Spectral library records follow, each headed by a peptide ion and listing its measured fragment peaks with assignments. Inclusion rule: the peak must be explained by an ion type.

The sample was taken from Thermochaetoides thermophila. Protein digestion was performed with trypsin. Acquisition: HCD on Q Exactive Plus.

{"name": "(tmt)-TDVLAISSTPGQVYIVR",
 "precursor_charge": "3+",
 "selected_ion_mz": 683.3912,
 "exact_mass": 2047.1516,
 "msms": {"175.1186": [21, "y1"],"230.1697": [35, "cleaved tag"],"466.2708": [10, "y8²⁺"],"545.3124": [21, "b3"],"658.3975": [44, "b4"],"729.4339": [100, "b5"],"834.4821": [17, "y7"],"842.5164": [17, "b6"],"931.5349": [93, "y8"],"1119.6168": [9, "y10"],"1206.6530": [10, "y11"]}}
Confidence: high